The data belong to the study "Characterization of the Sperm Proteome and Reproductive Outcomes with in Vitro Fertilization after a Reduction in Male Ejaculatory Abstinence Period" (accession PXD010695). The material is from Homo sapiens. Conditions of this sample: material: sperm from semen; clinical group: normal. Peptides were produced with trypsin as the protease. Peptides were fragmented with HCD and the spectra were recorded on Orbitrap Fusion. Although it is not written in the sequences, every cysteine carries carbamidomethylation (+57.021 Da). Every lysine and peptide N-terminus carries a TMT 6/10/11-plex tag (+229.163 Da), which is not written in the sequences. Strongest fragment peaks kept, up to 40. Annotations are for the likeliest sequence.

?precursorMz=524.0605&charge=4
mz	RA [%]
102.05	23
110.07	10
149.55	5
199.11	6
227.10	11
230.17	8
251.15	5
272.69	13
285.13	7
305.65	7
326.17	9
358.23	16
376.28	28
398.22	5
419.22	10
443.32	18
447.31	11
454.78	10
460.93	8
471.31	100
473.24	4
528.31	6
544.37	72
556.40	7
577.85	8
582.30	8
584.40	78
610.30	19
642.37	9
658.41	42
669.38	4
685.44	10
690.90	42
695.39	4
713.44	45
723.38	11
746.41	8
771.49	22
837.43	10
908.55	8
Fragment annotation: E immonium = 102.05 | H immonium = 110.07 | internal EP-CO = 199.11 | internal EP = 227.10 | whole tag = 230.17 | internal HL = 251.15 | y3(2+) = 272.69 | internal FH = 285.13 | internal PEV = 326.17 | b2 = 358.23 | y1 = 376.28 | internal FHL = 398.22 | a3 = 443.32 | y2 = 447.31 | y6(2+) = 454.78 | y10(3+) = 460.93 | b3 = 471.31 | internal PEVF = 473.24 | y7(2+) = 528.31 | y3 = 544.37 | a4 = 556.40 | y8(2+) = 577.85 | b4 = 584.40 | internal PEVFH = 610.30 | y9(2+) = 642.37 | y4 = 658.41 | a5 = 685.44 | y10(2+) = 690.90 | b5 = 713.44 | internal PEVFHL = 723.38 | y11-H2O(2+) = 746.41 | y5 = 771.49 | y6 = 908.55
ID: AGLLEPEVFHLNPAK
Confidence: 99%
Modifications: only the fixed ones; Theoretical neutral mass: 2092.2087 Da; Mass error: +2.0 ppm; Matched intensity: 93%; Neutral mass: 2092.213 Da